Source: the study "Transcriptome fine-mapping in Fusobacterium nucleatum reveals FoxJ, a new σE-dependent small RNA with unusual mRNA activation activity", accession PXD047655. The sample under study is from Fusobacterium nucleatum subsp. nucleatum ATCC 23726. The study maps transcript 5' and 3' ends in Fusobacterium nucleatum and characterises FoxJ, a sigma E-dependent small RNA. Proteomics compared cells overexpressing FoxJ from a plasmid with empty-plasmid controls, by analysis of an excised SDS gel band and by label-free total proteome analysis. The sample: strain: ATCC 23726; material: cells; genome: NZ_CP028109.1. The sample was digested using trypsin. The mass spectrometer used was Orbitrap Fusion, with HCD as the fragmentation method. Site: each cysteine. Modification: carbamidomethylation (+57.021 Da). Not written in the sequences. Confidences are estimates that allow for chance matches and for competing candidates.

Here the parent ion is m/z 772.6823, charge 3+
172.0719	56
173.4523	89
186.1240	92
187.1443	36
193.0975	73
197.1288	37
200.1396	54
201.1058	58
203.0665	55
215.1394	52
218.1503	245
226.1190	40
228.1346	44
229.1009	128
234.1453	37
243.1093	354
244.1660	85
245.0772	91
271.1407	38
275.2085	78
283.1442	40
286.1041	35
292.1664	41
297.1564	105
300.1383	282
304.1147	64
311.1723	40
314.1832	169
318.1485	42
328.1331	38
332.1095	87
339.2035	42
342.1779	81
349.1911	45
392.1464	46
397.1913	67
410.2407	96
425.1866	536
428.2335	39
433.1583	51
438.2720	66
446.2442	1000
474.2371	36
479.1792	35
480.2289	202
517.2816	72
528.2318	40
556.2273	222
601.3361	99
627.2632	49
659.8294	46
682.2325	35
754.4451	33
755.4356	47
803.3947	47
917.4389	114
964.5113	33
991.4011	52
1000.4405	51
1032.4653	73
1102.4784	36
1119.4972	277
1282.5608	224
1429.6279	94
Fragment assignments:
* 275.2085 = y2 +KK
* 438.2720 = y3 +Y
* 601.3361 = y4 +Y
* 803.3947 = y6 +SD
* 917.4389 = y7 +N
* 1032.4653 = y8 +D
* 1119.4972 = y9 +S
* 1282.5608 = y10 +Y
* 1429.6279 = y11 +F
* 243.1093 = b3 +AGN
* 342.1779 = b4 +V
* 1102.4784 = y9-NH3
* 314.1832 = a4
* 271.1407 = GNV internal
* 286.1041 = TSD-H2O internal
* 304.1147 = TSD internal
* 332.1095 = SDE internal
* 392.1464 = DEF internal
* 433.1583 = TSDE internal
* 479.1792 = SDEF internal
Likeliest peptide: AGNVLTSDEFYSDNSDYYKK
Posterior probability: 99%
Next best: none
Chemical formula: C102H146N24O38; Calculated monoisotopic mass: 2315.0230 Da; Precursor mass error: +0.9 ppm; Bond coverage: 11 of 19; Organism: Fusobacterium nucleatum; Measured neutral mass: 2315.025 Da; Order not fixed by the main ion series: A1-N3, L5-E9, S15-D16